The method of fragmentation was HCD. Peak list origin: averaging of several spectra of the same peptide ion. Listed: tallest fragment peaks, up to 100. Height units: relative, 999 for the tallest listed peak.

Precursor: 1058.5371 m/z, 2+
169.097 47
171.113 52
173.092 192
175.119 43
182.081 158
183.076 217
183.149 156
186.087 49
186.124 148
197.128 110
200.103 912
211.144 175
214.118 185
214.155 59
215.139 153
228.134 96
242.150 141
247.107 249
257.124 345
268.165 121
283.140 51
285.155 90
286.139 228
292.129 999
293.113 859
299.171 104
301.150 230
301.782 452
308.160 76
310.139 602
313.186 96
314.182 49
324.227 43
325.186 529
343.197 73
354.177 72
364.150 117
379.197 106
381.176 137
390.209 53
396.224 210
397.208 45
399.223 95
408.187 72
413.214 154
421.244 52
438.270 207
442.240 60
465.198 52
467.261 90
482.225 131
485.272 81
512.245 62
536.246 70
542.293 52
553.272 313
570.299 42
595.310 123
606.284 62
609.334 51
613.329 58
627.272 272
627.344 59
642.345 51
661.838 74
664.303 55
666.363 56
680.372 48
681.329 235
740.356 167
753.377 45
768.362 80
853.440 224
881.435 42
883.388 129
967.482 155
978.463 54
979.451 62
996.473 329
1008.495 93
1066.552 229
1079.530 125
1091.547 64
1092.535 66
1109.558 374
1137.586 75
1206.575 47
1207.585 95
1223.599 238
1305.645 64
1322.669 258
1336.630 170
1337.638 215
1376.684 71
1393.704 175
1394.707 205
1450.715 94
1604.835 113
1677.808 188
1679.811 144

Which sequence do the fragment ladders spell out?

The neutral mass of the precursor (m/z 1058.5371, 2+) is 2115.060 Da.

y series | from C-terminus | start H2O + H+ (19.018):
y1 182.081: +163.063 = Y
y2 310.139: +128.058 = Q
y3 381.176: +71.037 = A
y4 482.225: +101.049 = T
y5 595.310: +113.085 = L/I
Remainder from the last y ion to MH+: 1520.76 = unidentified residues

b series, N-terminal end first, starting from the mass of a proton (1.007):
b? 257.124: +256.117 = tentatively Q + Q
b? 354.177: +97.053 = P
b? 553.272: +199.095 = a mass that would fit A + Q
b? 681.329: +128.057 = Q
b? 768.362: +87.033 = S
b? 883.388: +115.026 = D
b? 996.473: +113.085 = L/I
b? 1109.558: +113.085 = L/I
b? 1223.599: +114.041 = N
b? 1322.669: +99.070 = V
b? 1393.704: +71.035 = A

Joining the ladders at b 1393.704 and y 595.310: 128.06 = Q

Combined: <gap 256.117>P<gap 199.095>QSDLLNVAQLTAQY. These steps give only the mass of each gap. I and L are not distinguished.

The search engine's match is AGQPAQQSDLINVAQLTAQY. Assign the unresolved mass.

- AGQ: calculated 256.117, observed 256.117
- AQ: calculated 199.096, observed 199.095
Calculated mass 2115.060 Da; observed 2115.060 Da.

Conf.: very strong, 99%
Explained peaks: y2-H2O at 292.129 | y2-NH3 at 293.113 | y2 at 310.139 | QLT-H2O internal at 325.186 | b11 at 1109.558 | b3 at 257.124 | b10 at 996.473 | b6 at 553.272 | PAQQSD internal at 627.272 | b13 at 1322.669 | b12 at 1223.599 | b7 at 681.329 | TAQ internal at 301.150 | b14 isotope at 1394.707 | b14 at 1393.704 | y1 at 182.081 | NVAQ internal at 413.214 | y3 at 381.176 | y4 at 482.225 | b9 at 883.388 | y5 at 595.310 | y3-NH3 at 364.150 | VAQ internal at 299.171 | AQL internal at 313.186 | NVA internal at 285.155 | b8 at 768.362 | QLT internal at 343.197 | b4 at 354.177 | b5-NH3 at 408.187 | b14-NH3 at 1376.684 | b6-NH3 at 536.246 | b11-NH3 at 1092.535 | b13-NH3 at 1305.645 | b11-H2O at 1091.547 | PAQQS internal at 512.245 | b10-NH3 at 979.451 | b7-NH3 at 664.303 | b10-H2O at 978.463 | y4-NH3 at 465.198 | GQP internal at 283.140 | b12-NH3 at 1206.575